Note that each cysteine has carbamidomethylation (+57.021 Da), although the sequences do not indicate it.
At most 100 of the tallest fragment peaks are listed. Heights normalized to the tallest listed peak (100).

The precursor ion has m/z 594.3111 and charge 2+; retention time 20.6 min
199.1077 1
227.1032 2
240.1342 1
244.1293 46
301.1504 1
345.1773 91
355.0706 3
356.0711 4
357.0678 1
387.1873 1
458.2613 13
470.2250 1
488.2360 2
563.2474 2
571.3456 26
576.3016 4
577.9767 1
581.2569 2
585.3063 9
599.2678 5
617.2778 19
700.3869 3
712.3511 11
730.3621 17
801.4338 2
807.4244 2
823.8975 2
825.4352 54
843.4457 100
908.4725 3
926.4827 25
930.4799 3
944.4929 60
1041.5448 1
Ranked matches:
1. EKETEIITPQ, 99%
Molecular formula: C51H86N12O20
Precursor mass error: -0.4 ppm
Matched intensity: 95%
Bond coverage: 8 of 9
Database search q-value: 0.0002
Termini: one end was not made by the enzyme
Residues whose order the peaks leave open: E1-K2
Peak annotations:
- 199.1077: int(TP)
- 227.1032: y2-NH3
- 240.1342: b2-H2O
- 244.1293: y2
- 345.1773: y3
- 387.1873: b3
- 458.2613: y4
- 470.2250: b4-H2O
- 488.2360: b4
- 571.3456: y5
- 585.3063: precursor-H2O²⁺
- 599.2678: b5-H2O
- 617.2778: b5
- 700.3869: y6
- 712.3511: b6-H2O
- 730.3621: b6
- 801.4338: y7
- 825.4352: b7-H2O
- 843.4457: b7
- 926.4827: b8-H2O
- 930.4799: y8
- 944.4929: b8
- 1041.5448: b9

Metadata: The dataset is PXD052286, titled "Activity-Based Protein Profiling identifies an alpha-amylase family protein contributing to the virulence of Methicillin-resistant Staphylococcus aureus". Species sampled: Staphylococcus aureus. For digestion, trypsin was used. MS/MS on LTQ Orbitrap, fragmentation by CID.